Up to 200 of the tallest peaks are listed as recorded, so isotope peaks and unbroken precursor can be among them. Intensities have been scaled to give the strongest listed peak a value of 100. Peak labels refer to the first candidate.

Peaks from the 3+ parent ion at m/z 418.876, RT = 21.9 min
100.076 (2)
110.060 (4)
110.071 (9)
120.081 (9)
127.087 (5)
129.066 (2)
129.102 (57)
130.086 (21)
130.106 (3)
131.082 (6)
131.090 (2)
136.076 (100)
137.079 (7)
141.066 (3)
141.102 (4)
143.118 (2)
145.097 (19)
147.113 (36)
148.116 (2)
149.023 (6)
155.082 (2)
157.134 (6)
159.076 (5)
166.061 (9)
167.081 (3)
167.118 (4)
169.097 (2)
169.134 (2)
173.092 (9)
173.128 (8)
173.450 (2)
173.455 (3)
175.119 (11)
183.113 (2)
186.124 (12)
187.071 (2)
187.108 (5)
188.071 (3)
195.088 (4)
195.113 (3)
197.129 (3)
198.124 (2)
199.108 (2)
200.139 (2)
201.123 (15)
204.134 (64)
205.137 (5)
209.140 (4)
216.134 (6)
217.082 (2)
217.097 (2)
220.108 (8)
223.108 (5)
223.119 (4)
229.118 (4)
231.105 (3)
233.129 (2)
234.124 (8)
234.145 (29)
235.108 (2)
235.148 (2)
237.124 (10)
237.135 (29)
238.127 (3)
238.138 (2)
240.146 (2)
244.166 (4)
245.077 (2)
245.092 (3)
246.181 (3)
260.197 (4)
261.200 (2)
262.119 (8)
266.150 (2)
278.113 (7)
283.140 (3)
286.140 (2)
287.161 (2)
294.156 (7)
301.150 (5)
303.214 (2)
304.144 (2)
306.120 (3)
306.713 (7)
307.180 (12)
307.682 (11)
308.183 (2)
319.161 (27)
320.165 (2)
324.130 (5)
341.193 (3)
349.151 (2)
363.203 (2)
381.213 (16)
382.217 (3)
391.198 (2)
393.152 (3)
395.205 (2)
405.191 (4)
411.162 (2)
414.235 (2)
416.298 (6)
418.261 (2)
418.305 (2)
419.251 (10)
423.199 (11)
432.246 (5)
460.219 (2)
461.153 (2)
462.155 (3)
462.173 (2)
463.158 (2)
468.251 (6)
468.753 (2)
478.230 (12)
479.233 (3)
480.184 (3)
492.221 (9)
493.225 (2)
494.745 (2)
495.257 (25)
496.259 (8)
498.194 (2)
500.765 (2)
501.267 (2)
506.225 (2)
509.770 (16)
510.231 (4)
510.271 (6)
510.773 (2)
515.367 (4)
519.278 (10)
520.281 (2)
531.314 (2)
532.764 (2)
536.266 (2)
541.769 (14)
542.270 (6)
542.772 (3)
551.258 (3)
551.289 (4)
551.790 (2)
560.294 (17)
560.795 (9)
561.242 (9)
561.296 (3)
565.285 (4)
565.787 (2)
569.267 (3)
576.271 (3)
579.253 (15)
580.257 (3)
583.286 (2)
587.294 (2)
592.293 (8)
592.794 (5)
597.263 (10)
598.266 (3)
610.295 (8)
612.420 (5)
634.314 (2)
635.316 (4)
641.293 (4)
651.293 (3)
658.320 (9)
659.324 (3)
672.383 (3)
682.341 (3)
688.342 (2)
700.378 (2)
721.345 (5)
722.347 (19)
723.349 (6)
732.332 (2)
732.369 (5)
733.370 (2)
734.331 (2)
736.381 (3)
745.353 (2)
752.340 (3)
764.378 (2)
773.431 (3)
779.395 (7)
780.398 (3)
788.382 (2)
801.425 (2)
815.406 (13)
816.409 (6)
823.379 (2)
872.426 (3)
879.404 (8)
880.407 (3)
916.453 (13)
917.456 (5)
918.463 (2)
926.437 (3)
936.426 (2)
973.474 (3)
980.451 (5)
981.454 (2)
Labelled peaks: 129.102: y1-H2O, 130.086: y1-NH3, 130.106: y1-H2O+i, 131.090: y1-NH3+i, 136.076: Imm-Y, 137.079: Imm-Y+i, 145.097: a2, 147.113: y1, 148.116: y1+i, 155.082: b2-H2O, 173.092: b2, 186.124: y2-H2O, 187.108: y2-NH3, 204.134: y2, 205.137: y2+i, 286.140: internal-IDG, 301.150: y3-H2O, 319.161: y3, 320.165: y3+i, 405.191: internal-TM(ox)R, 414.235: y4-H2O, 432.246: y4, 460.219: b8-NH3^2, 468.251: y8^2, 468.753: y8^2+i, 509.770: y9-CH4SO^2, 510.271: y9-CH4SO^2+i, 510.773: y9-CH4SO^2+2i, 519.278: y5, 520.281: y5+i, 532.764: y9-H2O^2, 541.769: y9^2, 542.270: y9^2+i, 542.772: y9^2+2i, 560.294: y10-CH4SO^2, 560.795: y10-CH4SO^2+i, 561.296: y10-CH4SO^2+2i, 576.271: internal-PYSID, 583.286: y10-H2O^2, 592.293: y10^2, 592.794: y10^2+i, 682.341: y6, 779.395: y7, 780.398: y7+i, 823.379: b7
Match: ATM(ox)RPYSIDGK - 99%
Modifications: oxidation on M3 | Intensity explained: 41% | Cleavages seen: 10 of 10 | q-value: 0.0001 | Organism: Sulfurospirillum multivorans | Order not shown by the fragments: none

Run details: The study's record names Sulfurospirillum multivorans and Sulfurospirillum cavolei NBRC 109482. The proteins had been digested by trypsin. The measurements used Orbitrap Fusion as the mass spectrometer and HCD for fragmentation.